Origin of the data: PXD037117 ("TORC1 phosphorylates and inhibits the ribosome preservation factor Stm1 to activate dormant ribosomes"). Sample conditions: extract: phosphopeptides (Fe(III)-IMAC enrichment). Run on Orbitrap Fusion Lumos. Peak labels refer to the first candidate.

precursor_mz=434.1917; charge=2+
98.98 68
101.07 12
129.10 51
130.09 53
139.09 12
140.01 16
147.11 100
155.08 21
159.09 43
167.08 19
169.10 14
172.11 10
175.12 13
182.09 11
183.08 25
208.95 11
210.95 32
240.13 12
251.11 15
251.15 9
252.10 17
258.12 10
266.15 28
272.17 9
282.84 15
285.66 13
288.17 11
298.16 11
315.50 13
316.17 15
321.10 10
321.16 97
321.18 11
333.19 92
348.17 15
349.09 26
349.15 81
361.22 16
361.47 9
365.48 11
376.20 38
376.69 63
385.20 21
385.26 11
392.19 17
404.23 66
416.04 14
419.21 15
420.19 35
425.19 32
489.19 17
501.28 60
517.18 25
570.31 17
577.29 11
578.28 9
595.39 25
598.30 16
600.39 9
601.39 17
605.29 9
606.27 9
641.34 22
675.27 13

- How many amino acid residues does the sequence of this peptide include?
  Number of residues: 7.

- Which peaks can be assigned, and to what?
  * 147.11 = y1 +K
* 333.19 = y2 +W
* 404.23 = y3 +A
* 501.28 = y4 +P
* 251.15 = y4^2+
* 129.10 = y1-H2O
* 130.09 = y1-NH3
* 316.17 = y2-NH3
* 570.31 = y5-H3PO4
* 285.66 = y5-H3PO4^2+
* 641.34 = y6-H3PO4
* 321.18 = y6-H3PO4^2+
* 182.09 = b2-H2O
* 183.08 = b2-NH3
* 349.09 = b3-H2O
* 517.18 = b5-H2O
* 101.07 = a1
* 172.11 = a2
* 385.20 = p-H3PO4^2+
* 425.19 = p-H2O^2+
* 169.10 = internal PA
* 258.12 = internal AW
* 159.09 = immonium W

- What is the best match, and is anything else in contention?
  1. QAS(ph)PAWK, probability 0.99

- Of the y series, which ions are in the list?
  y1, y2, y3 and y4.

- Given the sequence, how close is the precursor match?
  Theoretical m/z 434.1917; mass error +0.1 ppm.

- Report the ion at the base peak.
  For m/z 147.11, the assignment is y1: the last residue (K), charge 1+.

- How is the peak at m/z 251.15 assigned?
  mz=251.15; ion=y4^2+; description=the last 4 residues (PAWK), charge 2+